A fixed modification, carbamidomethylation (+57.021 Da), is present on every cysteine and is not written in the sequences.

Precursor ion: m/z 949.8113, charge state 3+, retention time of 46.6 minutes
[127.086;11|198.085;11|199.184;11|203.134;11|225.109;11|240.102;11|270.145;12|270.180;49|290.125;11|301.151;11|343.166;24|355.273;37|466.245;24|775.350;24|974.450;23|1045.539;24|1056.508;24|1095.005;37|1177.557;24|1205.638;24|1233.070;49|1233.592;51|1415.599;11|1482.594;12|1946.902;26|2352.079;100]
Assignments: y18+ (2352.079), b3+ (270.180), y19++ (1233.070), y17++ (1095.005), y15+ (1946.902), y3+ (466.245), y3-NH3++ (225.109)
Proposed peptide: LGVLIYEIGELEDQFIDRYDQYR - probable
Modified residues: none
Precursor error: -0.2 ppm
Bonds covered: 6 of 22
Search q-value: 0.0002
Measured neutral mass: 2846.412 Da
Stretches of unproven order: L1-V3, E7-I8, G9-D20, Q21-R23

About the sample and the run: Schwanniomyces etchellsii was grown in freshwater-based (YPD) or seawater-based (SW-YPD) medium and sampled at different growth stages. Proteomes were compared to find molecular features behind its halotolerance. Sample details: organism: Schwanniomyces etchellsii; strain: CECT 11406; material: yeast cells. The sample was digested using trypsin. The spectra were recorded on TripleTOF 6600+.